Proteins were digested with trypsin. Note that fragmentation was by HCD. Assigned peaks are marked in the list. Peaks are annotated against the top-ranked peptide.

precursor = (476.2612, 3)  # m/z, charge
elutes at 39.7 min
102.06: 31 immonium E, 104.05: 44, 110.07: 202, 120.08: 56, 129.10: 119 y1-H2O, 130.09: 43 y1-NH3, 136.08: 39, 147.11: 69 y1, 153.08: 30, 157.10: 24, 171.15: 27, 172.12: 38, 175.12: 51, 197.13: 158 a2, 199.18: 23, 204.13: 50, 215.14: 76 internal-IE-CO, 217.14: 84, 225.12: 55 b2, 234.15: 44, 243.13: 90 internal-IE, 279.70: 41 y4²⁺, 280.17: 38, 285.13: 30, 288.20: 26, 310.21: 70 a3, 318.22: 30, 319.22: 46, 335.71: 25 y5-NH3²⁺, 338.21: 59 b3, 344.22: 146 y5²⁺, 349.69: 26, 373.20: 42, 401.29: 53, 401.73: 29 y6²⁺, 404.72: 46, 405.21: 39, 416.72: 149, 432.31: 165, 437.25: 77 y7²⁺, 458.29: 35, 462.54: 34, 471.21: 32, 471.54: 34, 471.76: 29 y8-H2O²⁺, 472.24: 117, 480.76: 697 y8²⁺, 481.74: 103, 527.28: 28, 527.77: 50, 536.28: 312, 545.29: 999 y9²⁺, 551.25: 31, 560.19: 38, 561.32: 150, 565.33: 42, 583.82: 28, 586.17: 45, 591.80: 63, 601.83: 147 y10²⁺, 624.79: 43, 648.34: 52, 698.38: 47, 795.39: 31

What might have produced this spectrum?
1) (pyro)-QLIESADEVRRK	firm